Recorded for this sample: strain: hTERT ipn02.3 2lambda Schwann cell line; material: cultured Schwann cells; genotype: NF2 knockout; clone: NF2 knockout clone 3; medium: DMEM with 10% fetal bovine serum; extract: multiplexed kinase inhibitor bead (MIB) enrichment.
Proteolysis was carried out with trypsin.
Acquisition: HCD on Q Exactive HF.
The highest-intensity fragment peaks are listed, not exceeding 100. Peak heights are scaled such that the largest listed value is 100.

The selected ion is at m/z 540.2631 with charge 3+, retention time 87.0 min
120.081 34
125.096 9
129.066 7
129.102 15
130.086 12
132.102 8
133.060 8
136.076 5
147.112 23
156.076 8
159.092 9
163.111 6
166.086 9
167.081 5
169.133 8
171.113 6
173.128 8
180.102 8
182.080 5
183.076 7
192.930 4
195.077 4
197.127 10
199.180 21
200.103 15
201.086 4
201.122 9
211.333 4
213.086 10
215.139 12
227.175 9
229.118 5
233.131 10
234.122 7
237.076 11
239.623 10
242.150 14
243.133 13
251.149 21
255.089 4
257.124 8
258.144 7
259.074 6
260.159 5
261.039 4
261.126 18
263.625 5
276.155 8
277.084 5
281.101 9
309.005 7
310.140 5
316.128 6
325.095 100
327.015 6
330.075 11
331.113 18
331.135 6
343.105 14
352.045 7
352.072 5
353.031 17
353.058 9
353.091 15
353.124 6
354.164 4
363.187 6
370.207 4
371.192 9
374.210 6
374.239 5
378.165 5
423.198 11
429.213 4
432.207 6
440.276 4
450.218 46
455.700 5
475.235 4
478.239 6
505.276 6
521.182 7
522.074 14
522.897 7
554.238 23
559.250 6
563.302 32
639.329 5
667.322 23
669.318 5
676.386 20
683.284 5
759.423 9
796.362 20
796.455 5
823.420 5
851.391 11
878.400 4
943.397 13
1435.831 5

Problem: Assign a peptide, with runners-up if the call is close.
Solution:
1. LHGDMLEM[+15.9949]ILSSEK [99%]

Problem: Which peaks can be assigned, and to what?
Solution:
450.218 → y4
563.302 → y5
667.322 → b6
554.238 → b5
147.112 → y1
251.149 → b2
796.362 → b7
676.386 → y6
129.102 → y1-18
943.397 → b8
130.086 → y1-17
423.198 → b4
759.423 → y7-64
276.155 → y2
258.144 → y2-18
432.207 → y4-18
363.187 → y3
374.210 → int M[+15.9949]IL
639.329 → a6
823.420 → y7

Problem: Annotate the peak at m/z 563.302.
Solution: You are looking at y5 at m/z 563.302, which corresponds to the last 5 residues (LSSEK), charge 1+.

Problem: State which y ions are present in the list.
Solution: y1, y2, y3, y4, y5, y6 and y7.

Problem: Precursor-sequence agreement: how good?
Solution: A theoretical m/z of 540.2654 puts the error at -4.2 ppm.